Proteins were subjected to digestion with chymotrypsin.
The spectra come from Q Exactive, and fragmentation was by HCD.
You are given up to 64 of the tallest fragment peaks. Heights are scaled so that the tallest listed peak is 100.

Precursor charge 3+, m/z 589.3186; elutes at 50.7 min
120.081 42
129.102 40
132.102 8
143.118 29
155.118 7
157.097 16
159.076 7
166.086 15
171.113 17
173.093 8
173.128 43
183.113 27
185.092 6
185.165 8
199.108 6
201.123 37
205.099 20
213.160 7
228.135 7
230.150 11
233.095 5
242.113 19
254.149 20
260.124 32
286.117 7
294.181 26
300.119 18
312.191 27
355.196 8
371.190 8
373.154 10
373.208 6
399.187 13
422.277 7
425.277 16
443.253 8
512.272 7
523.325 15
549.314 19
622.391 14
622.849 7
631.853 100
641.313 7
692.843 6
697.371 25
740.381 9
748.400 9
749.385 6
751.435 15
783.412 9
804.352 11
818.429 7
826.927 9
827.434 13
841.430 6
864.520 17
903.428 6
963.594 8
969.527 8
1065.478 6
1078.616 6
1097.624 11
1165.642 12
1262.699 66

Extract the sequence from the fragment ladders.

The neutral mass is 1764.934 Da for the 3+ precursor at m/z 589.3186.

y ladder, read from the C-terminal end, beginning with water plus a proton (19.018):
y1 166.086: +147.068 = F
y2 294.181: +128.095 = K
y3 422.277: +128.096 = K
y4 523.325: +101.048 = T
y5 622.391: +99.066 = V
y6 751.435: +129.044 = E
y7 864.520: +113.085 = L/I
y8 963.594: +99.074 = V
y9 1078.616: +115.022 = D
y10 1165.642: +87.026 = S
y11 1262.699: +97.057 = P
Last y ion to whole peptide (MH+): 503.24 = an open gap

Start at 1.007 (a proton) and follow the b series from the N-terminus:
b2 201.123: +200.116 = perhaps L/I + S, or T + V (order unknown)
b4 373.208: +172.085 = perhaps A + T (order unknown)

Given the precursor mass, the b ion at 373.208 and the y ion at 1262.699 break bonds that are 131.04 apart: M

Combined: <gap 200.116><gap 172.085>MPSDVLEVTKKF. These steps give only the mass of each gap. L stands for leucine or isoleucine, which have the same mass.

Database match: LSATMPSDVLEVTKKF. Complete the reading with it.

200.116 Da is LS, whose residues add up to 200.116.
172.085 Da is AT, whose residues add up to 172.085.
Total: 1764.933 Da calculated, 1764.934 Da from the precursor.

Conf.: near certain
Annotation: {"immonium F": 120.08, "internal PS-CO": 157.10, "internal SA": 159.08, "y1": 166.09, "internal AT": 173.09, "a2": 173.13, "b2-H2O": 183.11, "internal PS": 185.09, "internal VL-CO": 185.17, "b2": 201.12, "internal TM-CO": 205.10, "internal VL": 213.16, "internal TK": 230.15, "internal TM": 233.10, "internal SAT-H2O": 242.11, "b3-H2O": 254.15, "internal SAT": 260.12, "y2": 294.18, "internal PSD": 300.12, "b4-H2O": 355.20, "b4": 373.21, "internal PSDV": 399.19, "y3": 422.28, "internal LEVT": 443.25, "internal PSDVL": 512.27, "y4": 523.33, "y5": 622.39, "y11-H2O++": 622.85, "y11++": 631.85, "internal PSDVLE": 641.31, "y12++": 697.37, "y6": 751.44, "y14++": 783.41, "y15++": 826.93, "y15++ 13C": 827.43, "y7": 864.52, "y8": 963.59, "y9": 1078.62, "y10": 1165.64, "y11": 1262.70}